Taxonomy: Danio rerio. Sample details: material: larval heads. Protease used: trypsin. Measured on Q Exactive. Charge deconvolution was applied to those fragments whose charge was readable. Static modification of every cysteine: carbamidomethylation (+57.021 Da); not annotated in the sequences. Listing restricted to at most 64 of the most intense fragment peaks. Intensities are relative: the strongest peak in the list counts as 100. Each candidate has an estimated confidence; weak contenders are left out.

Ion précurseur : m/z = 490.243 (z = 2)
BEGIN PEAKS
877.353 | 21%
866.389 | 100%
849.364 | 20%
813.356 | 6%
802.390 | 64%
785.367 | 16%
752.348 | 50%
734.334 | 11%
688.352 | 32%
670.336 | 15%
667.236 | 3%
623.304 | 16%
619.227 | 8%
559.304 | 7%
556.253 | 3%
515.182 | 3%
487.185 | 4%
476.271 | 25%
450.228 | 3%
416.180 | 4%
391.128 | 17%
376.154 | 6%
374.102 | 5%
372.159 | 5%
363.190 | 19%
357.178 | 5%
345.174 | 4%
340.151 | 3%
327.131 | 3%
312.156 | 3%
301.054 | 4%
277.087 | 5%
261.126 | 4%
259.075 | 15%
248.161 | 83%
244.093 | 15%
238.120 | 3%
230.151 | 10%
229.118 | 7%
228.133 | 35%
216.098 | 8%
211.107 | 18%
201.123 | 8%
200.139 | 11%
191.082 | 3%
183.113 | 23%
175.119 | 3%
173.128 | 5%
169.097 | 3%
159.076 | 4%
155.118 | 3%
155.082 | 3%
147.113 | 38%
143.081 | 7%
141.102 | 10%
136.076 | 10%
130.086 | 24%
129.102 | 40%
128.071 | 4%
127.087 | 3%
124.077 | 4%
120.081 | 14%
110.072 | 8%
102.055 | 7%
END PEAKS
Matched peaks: Imm-E = 102.055, y1-H2O = 129.102, y1-NH3 = 130.086, y1 = 147.113, a2 = 200.139, internal LD-CO = 201.123, b2-NH3 = 211.107, internal NE-CO = 216.098, b2 = 228.133, internal LD = 229.118, y2-H2O = 230.151, internal NE = 244.093, y2 = 248.161, internal EM[Oxidation]-H2O = 259.075, internal M[Oxidation]L = 261.126, internal EM[Oxidation] = 277.087, y5++ = 312.156, b3-NH3 = 340.151, y3-H2O = 345.174, b3 = 357.178, y3 = 363.190, internal M[Oxidation]LD = 376.154, internal NEM[Oxidation] = 391.128, y4 = 476.271, b4-NH3 = 487.185, y5-CH4SO = 559.304, y5 = 623.304, y6-CH4SO = 688.352, y6-H2O = 734.334, y6 = 752.348, y7-CH4SO = 802.390, y7-NH3 = 849.364, y7 = 866.389
Peptide matches: {"INEM[Oxidation]LDTK": 0.99}
Theoretical neutral mass: 978.4692 Da
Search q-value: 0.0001
Measured neutral mass: 978.471 Da